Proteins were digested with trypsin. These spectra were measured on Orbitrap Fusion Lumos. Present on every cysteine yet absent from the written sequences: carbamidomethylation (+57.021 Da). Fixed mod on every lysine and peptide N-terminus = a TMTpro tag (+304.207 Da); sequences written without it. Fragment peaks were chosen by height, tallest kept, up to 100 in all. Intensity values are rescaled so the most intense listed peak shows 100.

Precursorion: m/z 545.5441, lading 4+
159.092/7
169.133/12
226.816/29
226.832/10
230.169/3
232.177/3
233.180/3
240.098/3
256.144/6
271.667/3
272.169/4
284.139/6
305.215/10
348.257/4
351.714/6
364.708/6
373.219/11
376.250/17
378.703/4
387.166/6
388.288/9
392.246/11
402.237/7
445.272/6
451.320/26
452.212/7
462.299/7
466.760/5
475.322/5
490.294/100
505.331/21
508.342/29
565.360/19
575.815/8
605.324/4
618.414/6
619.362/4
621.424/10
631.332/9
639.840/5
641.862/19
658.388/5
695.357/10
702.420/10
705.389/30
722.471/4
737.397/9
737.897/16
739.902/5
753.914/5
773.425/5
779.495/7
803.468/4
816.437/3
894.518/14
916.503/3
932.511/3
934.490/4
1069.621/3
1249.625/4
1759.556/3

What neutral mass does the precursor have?
The m/z less the proton mass (1.00728), all multiplied by 4, is 2178.147 Da.

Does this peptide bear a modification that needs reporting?
None.

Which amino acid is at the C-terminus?
K, lysine.

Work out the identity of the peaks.
- imm. W, 159.092
- PW-CO internal, 256.144
- PW internal, 284.139
- intact tag, 305.215
- a1, 348.257
- y3^2+, 351.714
- b1, 376.250
- y4^2+, 402.237
- y1, 451.320
- a2, 462.299
- y5^2+, 466.760
- b2, 490.294
- y2, 565.360
- y7^2+, 575.815
- y8-NH3^2+, 631.332
- y8^2+, 639.840
- y9-NH3^2+, 695.357
- y3, 702.420
- b4, 773.425
- y4, 803.468
- y5, 932.511

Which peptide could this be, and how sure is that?
ANPWQQFAETHNK - 0.99

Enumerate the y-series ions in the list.
y1, y2, y3, y4, y5, y7 and y8.